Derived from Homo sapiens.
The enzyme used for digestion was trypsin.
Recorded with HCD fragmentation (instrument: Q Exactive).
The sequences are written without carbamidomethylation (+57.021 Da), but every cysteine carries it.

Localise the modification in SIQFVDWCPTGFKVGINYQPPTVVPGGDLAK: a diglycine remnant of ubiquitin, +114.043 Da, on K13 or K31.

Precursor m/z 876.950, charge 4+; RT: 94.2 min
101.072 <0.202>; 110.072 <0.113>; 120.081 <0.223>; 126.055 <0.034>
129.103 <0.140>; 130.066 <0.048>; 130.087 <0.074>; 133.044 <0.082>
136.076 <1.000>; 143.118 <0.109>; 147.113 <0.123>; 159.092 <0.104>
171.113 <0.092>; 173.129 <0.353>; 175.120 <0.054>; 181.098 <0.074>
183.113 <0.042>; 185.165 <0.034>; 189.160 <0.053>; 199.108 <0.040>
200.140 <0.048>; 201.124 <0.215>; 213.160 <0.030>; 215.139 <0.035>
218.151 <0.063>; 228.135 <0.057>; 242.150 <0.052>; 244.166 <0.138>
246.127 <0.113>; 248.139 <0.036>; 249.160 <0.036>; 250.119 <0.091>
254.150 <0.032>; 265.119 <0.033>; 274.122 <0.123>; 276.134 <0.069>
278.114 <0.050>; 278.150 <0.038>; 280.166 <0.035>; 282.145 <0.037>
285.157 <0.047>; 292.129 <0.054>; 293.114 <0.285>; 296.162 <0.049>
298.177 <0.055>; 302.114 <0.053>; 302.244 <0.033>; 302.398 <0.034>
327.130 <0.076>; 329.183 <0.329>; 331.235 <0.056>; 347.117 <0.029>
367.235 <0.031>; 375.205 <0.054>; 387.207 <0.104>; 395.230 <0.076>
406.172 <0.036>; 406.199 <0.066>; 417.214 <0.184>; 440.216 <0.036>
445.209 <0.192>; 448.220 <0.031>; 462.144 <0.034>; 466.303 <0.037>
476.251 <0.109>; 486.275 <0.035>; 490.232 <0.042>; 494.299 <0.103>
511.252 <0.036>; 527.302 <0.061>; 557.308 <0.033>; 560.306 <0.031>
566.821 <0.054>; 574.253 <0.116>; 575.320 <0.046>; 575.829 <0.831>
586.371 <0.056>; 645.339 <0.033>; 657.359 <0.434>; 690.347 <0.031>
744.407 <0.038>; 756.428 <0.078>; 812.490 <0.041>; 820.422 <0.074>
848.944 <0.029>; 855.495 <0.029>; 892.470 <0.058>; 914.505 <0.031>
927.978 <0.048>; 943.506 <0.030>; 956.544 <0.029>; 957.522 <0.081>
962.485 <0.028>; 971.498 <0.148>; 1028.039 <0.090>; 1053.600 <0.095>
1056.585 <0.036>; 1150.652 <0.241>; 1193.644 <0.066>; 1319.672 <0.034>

Checked against y12^2 at 575.829, y7 at 657.359 and y12 at 1150.652: K13 fits, no fit for K31. Site: K13. Peptide: SIQFVDWCPTGFK[GG]VGINYQPPTVVPGGDLAK.

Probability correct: 0.99
Fragment assignments: y1 147.113; y2 218.151; y3 331.235; y6 560.306; y7 657.359; y8 756.428; y9 855.495; y10 956.544; y11 1053.600; y11^2 527.302; y12 1150.652; y12^2 575.829; b2 201.124; b3 329.183; b4 476.251; b5 575.320; b6 690.347; y1-18 129.103; y1-17 130.087; y2-18 200.140; y12-18^2 566.821; b2-18 183.113; b5-18 557.308; a2 173.129; internal-GI-28 143.118; internal-GI 171.113; internal-PT-18 181.098; internal-PT 199.108; internal-IN 228.135; internal-IQ 242.150; internal-QF-28 248.139; internal-NY-28 250.119; internal-VPG 254.150; internal-DW-28 274.122; internal-QF 276.134; internal-NY 278.114; internal-PPT-18 278.150; internal-PTV-18 280.166; internal-GIN 285.157; internal-YQ 292.129; internal-PPT 296.162; internal-PTV 298.177; internal-DW 302.114; internal-PGGD 327.130; internal-WC 347.117; internal-QFV 375.205; internal-PPTV 395.230; internal-NYQ 406.172; internal-PGGDL 440.216; internal-GINY 448.220; internal-DWC 462.144; internal-QFVD 490.232; internal-PPTVV 494.299; internal-PGGDLA 511.252; internal-PTGFK[GG] 645.339; internal-PTGFK[GG]V 744.407; imm(Q) 101.072; imm(F) 120.081; imm(C(cam)) 133.044; imm(Y) 136.076; imm(W) 159.092